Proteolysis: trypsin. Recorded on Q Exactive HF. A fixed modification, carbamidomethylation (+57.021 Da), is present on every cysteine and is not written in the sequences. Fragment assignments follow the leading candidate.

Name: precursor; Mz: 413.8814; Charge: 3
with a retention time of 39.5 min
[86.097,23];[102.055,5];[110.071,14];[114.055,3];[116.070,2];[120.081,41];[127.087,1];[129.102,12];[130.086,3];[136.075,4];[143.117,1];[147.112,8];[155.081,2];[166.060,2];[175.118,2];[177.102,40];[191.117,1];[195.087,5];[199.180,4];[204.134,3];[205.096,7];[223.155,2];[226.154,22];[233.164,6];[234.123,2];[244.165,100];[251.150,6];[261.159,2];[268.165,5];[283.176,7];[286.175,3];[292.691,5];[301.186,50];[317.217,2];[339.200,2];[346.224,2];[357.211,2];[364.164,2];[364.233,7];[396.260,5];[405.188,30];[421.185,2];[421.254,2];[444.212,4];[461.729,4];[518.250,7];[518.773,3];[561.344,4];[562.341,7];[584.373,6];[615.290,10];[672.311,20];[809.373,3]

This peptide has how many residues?
The peptide is 12 residues long.

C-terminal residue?
That is lysine (K).

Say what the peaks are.
86.097 is imm. L/I, 110.071 is imm. H, 120.081 is imm. F, 127.087 is int GP-28, 129.102 is y1-18, 130.086 is y1-17, 147.112 is y1, 155.081 is int GP, 177.102 is a2, 195.087 is int HG, 204.134 is y2, 205.096 is b2, 223.155 is int LH-28, 233.164 is int FL-28, 251.150 is int LH, 261.159 is int FL, 364.164 is y3, 364.233 is int LLH, 405.188 is y8^2, 421.185 is y4, 421.254 is int LLHG, 461.729 is y9^2, 615.290 is y6, 672.311 is y7, 809.373 is y8

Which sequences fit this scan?
GFLLHGPPGCGK
Reliability: high, 99%

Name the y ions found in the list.
y1, y2, y3, y4, y6, y7, y8 and y9.

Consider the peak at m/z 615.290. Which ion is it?
mz=615.290; ion=y6; description=the last 6 residues (PPGCGK), charge 1+

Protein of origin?
AAA+ ATPase domain-containing protein (A0A7M7QEI5), residues 312 to 323; number of other genes with the same peptide: 4.